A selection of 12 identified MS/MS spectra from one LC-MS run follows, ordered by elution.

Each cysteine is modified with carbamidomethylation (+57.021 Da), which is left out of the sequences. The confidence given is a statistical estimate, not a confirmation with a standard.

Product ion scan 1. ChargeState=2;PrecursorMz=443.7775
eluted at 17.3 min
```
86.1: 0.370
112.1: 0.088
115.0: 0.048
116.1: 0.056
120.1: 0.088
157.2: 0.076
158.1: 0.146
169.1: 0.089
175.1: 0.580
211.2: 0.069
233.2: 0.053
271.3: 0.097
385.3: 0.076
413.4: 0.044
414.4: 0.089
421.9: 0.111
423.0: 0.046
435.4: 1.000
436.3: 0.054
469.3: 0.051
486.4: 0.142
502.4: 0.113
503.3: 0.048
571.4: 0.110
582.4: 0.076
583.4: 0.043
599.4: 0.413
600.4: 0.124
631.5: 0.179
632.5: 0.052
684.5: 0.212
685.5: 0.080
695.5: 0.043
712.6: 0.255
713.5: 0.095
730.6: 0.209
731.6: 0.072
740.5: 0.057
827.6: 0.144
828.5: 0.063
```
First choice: RVETLLR [strong, 85%] or RLSELLR [very weak, 15%]
Ion assignments for the leading candidate: 175.1 (y1); 599.4 (b5); 86.1 (imm. L/I); 712.6 (b6); 684.5 (a6); 730.6 (y6); 631.5 (y5); 158.1 (y1-NH3); 486.4 (b4); 600.4 (b5 isotope); 502.4 (y4); 571.4 (a5); 271.3 (y2-NH3); 582.4 (b5-NH3); 157.2 (y1-H2O); 385.3 (b3); 731.6 (y6 isotope); 632.5 (y5 isotope); 469.3 (b4-NH3); 503.3 (y4 isotope); 695.5 (b6-NH3)

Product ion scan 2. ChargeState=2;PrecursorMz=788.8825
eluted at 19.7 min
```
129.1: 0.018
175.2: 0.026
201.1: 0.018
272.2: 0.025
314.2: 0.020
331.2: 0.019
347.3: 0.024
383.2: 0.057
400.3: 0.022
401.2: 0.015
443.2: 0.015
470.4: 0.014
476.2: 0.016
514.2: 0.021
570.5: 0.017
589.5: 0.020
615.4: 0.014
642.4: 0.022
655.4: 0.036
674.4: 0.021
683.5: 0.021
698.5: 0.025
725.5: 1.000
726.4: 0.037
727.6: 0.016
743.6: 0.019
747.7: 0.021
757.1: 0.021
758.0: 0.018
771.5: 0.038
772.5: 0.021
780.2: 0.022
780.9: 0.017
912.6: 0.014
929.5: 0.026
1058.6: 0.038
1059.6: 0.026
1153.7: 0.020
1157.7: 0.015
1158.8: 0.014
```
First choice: CSTAVECAQGIKPR [strong, 90%]
Ion assignments: 383.2 (y3-NH3); 1058.6 (y9); 175.2 (y1); 929.5 (y8); 1059.6 (y9 isotope); 698.5 (y6); 272.2 (y2); 400.3 (y3); 331.2 (b3-H2O); 570.5 (y5)

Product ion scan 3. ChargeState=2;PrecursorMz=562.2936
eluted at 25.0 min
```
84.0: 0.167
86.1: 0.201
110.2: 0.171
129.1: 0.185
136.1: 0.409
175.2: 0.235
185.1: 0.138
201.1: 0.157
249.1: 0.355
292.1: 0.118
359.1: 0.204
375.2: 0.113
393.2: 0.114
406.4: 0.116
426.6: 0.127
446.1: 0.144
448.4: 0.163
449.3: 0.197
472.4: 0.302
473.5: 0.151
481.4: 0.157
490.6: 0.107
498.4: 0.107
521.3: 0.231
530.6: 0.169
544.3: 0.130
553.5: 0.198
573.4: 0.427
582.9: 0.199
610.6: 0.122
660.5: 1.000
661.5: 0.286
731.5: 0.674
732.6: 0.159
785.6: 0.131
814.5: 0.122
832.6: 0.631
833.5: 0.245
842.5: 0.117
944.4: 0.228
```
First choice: GSM(ox)TASTLALR [very strong, 99%]
Ion assignments: 660.5 (y6); 731.5 (y7); 832.6 (y8); 573.4 (y5); 472.4 (y4); 661.5 (y6 isotope); 833.5 (y8 isotope); 175.2 (y1); 86.1 (imm. L/I); 553.5 (precursor-H2O(2+)); 732.6 (y7 isotope); 814.5 (y8-H2O); 292.1 (b3); 393.2 (b4); 375.2 (b4-H2O); 490.6 (y9(2+))

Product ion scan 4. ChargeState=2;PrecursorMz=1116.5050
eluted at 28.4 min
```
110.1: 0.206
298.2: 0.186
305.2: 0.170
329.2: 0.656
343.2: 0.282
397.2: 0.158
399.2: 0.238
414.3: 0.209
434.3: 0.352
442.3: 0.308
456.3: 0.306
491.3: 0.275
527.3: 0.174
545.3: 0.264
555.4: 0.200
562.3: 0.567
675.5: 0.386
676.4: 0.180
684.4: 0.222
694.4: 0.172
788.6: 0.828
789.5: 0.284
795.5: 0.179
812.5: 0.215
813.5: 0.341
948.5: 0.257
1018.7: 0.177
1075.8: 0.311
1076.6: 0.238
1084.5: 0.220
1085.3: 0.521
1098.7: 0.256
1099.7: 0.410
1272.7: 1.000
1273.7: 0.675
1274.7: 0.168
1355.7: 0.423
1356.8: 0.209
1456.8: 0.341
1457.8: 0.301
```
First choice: DSLTASHTM(ox)PVQCPAETNTR [strong, 90%]
Ion assignments: 1272.7 (y11); 788.6 (y7); 1273.7 (y11 isotope); 813.5 (b8); 789.5 (y7 isotope); 491.3 (y4); 948.5 (y8); 399.2 (b4-H2O); 1076.6 (y9); 684.4 (a7); 110.1 (imm. H); 298.2 (b3-H2O); 795.5 (b8-H2O); 694.4 (b7-H2O)

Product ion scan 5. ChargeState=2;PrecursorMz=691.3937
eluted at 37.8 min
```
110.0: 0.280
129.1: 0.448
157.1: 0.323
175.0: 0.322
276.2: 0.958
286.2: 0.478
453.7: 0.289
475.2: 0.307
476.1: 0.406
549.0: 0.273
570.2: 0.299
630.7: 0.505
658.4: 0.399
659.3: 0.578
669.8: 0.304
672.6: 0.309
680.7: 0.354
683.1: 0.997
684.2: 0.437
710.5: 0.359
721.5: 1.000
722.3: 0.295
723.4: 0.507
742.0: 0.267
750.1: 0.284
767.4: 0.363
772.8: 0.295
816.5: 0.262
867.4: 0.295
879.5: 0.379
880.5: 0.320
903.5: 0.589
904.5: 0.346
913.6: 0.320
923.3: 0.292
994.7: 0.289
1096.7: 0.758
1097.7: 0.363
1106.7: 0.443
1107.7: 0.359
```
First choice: REPPTLVLAETR [strong, 90%]
Ion assignments: 276.2 (y2); 1096.7 (y10); 286.2 (b2); 129.1 (a1); 1106.7 (b10); 476.1 (y4); 1097.7 (y10 isotope); 1107.7 (b10 isotope); 157.1 (y1-H2O); 175.0 (y1); 453.7 (b8(2+)); 549.0 (y10(2+))

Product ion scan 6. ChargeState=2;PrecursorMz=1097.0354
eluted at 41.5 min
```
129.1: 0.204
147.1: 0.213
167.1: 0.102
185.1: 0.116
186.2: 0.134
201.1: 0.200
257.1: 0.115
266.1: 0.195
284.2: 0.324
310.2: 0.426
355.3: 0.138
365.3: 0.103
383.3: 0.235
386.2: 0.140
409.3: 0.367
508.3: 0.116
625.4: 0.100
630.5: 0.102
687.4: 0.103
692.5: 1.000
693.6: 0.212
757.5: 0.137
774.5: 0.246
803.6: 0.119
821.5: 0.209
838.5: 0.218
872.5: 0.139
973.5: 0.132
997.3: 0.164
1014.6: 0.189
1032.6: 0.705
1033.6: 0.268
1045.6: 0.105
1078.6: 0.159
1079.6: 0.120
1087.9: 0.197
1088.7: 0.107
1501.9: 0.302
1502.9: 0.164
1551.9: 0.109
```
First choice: AEGQAGKDDTATNLEPSVVYK [very strong, 99%]
Ion assignments: 692.5 (y6); 310.2 (y2); 409.3 (y3); 1501.9 (b15); 147.1 (y1); 693.6 (y6 isotope); 821.5 (y7); 129.1 (y1-H2O); 201.1 (b2); 1087.9 (precursor-H2O(2+)); 1502.9 (b15 isotope); 997.3 (y19(2+)); 386.2 (b4); 872.5 (b9); 757.5 (b8); 973.5 (b10); 508.3 (y4); 1551.9 (y14); 630.5 (b13(2+)); 625.4 (b7-NH3)

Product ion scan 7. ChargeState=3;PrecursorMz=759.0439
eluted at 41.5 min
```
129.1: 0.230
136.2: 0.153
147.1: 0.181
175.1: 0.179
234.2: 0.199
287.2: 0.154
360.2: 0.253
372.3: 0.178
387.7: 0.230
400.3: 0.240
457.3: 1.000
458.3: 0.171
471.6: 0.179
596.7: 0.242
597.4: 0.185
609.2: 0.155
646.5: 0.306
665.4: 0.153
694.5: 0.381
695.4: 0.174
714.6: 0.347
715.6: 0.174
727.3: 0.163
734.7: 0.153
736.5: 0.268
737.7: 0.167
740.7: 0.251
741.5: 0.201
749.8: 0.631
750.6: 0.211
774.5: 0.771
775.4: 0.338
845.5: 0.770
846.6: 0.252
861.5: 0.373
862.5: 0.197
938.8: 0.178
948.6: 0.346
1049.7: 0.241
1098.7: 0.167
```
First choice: LSGAAPLAASSATQTSSPSADASAR [strong, 90%]
Ion assignments: 774.5 (y8); 861.5 (y9); 948.6 (y10); 775.4 (y8 isotope); 1049.7 (y11); 400.3 (b5); 862.5 (y9 isotope); 175.1 (y1); 938.8 (y20(2+)); 1098.7 (b13)

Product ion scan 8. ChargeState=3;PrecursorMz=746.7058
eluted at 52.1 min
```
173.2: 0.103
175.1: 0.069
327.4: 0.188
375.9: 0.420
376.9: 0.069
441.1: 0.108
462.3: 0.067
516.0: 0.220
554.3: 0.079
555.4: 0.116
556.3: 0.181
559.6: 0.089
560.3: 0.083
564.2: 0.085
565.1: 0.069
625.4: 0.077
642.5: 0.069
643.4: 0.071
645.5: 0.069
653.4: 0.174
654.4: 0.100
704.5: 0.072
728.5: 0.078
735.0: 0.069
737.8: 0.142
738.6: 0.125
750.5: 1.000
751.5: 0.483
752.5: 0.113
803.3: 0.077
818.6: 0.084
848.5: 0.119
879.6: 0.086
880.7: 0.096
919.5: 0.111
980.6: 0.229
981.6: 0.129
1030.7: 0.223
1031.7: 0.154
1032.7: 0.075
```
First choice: QAEELAGTGSNSLTEPPPGVQR [strong, 90%]
Ion assignments: 750.5 (y7); 751.5 (y7 isotope); 375.9 (y7(2+)); 980.6 (y9); 327.4 (y6(2+)); 556.3 (y5); 653.4 (y6); 981.6 (y9 isotope); 879.6 (y8); 554.3 (b5-NH3); 625.4 (b6-NH3); 642.5 (b6); 175.1 (y1)

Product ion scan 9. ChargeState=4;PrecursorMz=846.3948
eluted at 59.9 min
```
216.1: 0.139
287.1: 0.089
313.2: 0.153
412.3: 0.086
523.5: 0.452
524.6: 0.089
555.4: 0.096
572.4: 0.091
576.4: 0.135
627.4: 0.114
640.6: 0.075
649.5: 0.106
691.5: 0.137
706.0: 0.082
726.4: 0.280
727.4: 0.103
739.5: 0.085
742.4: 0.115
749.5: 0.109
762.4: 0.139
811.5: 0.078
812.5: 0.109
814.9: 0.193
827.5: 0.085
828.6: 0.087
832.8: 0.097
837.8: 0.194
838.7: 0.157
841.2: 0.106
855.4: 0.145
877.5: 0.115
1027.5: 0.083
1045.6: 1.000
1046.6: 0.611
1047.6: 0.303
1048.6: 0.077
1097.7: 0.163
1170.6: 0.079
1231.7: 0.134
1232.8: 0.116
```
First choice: TNAPNEVEEGQQLGADSPSQVSVPADADSGPTSK [strong, 90%]
Ion assignments: 1045.6 (y11); 1046.6 (y11 isotope); 523.5 (y11(2+)); 726.4 (b7); 855.4 (b8); 762.4 (y8); 216.1 (b2); 691.5 (y7); 576.4 (y6); 1231.7 (y13); 1232.8 (y13 isotope); 877.5 (y9); 627.4 (b6); 649.5 (b12(2+)); 727.4 (b7 isotope); 287.1 (b3); 827.5 (a8 or b16(2+)); 706.0 (b13(2+))

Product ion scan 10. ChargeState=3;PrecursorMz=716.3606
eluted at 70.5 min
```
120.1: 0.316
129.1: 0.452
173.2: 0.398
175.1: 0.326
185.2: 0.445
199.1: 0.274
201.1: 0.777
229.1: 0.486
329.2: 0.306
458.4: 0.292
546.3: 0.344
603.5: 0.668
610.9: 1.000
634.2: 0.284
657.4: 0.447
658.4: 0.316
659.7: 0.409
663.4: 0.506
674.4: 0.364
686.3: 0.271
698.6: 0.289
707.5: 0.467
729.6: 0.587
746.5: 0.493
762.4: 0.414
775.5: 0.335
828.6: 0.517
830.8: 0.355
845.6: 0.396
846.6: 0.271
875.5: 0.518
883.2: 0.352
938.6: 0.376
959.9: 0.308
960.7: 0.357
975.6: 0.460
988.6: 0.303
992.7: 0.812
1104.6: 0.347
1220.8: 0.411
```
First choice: DICVSKQEAQLESLELER [very strong, 99%]
Ion assignments: 201.1 (a2); 875.5 (y7); 746.5 (y6); 229.1 (b2); 830.8 (y14(2+)); 546.3 (y4); 175.1 (y1); 959.9 (y16(2+)); 988.6 (y8); 686.3 (b6-NH3)

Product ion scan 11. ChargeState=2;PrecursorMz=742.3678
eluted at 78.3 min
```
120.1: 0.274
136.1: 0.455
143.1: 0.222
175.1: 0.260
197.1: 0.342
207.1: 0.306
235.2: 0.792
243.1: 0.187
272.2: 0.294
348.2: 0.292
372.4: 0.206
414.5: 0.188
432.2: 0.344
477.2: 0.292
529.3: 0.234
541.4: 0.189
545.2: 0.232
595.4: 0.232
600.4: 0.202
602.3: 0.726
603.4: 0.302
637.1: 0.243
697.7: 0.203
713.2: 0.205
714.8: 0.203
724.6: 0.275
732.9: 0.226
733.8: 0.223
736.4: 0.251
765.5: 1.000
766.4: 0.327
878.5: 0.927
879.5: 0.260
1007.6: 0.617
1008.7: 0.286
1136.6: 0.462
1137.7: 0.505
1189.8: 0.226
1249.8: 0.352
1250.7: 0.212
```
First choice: YALEELYGLCPR [very strong, 99%]
Ion assignments: 765.5 (y6); 878.5 (y7); 235.2 (b2); 602.3 (y5); 1007.6 (y8); 1136.6 (y9); 1249.8 (y10); 432.2 (y3); 766.4 (y6 isotope); 207.1 (a2); 603.4 (y5 isotope); 272.2 (y2); 348.2 (b3); 477.2 (b4); 1008.7 (y8 isotope); 175.1 (y1); 879.5 (y7 isotope); 1250.7 (y10 isotope)

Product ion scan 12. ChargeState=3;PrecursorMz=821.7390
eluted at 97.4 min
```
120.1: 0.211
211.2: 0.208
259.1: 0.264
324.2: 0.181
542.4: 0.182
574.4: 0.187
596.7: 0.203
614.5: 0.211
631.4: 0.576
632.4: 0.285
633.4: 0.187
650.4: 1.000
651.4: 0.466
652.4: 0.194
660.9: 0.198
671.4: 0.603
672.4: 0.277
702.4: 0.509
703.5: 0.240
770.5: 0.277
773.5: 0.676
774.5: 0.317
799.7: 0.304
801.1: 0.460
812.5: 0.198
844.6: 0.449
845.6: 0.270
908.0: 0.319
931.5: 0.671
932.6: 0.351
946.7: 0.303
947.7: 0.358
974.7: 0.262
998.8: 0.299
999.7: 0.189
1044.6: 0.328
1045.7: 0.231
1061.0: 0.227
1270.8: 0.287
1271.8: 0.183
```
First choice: FM(ox)QNLPPEFAEVLSAAAGNSPTR [strong, 90%]
Ion assignments: 650.4 (b5); 773.5 (y8); 931.5 (y10); 631.4 (y6); 702.4 (y7); 651.4 (b5 isotope); 844.6 (y9 or b7); 932.6 (y10 isotope); 1044.6 (y11); 774.5 (y8 isotope); 703.5 (y7 isotope); 1045.7 (y11 isotope); 120.1 (imm. F); 660.9 (b11(2+)); 574.4 (y5)

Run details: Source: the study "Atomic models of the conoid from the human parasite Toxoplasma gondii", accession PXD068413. Sample origin: Toxoplasma gondii. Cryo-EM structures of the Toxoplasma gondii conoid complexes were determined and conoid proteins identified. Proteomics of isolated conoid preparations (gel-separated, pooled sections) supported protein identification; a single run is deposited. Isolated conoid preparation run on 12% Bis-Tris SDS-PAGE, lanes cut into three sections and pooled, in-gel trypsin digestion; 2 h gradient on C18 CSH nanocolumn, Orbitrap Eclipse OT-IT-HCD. Proteins were cut into peptides with trypsin. Acquired on Orbitrap Eclipse. Expect fragment mass errors of up to 0.5 m/z.